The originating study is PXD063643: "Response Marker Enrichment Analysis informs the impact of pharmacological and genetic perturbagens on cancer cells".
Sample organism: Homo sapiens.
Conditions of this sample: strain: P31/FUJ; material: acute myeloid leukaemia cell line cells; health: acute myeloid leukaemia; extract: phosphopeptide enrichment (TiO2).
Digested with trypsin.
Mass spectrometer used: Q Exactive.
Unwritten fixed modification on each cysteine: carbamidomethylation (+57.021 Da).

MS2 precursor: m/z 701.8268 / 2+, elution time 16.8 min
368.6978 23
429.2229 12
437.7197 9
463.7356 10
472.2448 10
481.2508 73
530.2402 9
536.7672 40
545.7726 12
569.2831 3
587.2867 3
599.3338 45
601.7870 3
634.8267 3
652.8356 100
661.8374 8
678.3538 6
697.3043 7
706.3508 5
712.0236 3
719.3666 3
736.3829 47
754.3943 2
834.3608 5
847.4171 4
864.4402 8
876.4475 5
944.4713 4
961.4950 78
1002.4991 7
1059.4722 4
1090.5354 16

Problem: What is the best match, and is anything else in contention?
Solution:
1. LTEPQHGLGS[Phospho]QR (prob. 99%)

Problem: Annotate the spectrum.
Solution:
368.6978: y7-H3PO4++
429.2229: y4-H3PO4
481.2508: y9-H3PO4++
530.2402: y9++
545.7726: y10-H3PO4++
652.8356: p-H3PO4++
678.3538: a6
697.3043: y6
706.3508: b6
736.3829: y7-H3PO4
834.3608: y7
864.4402: y8-H3PO4
961.4950: y9-H3PO4
1002.4991: b10-H3PO4
1059.4722: y9
1090.5354: y10-H3PO4

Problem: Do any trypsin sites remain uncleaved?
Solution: No site was missed.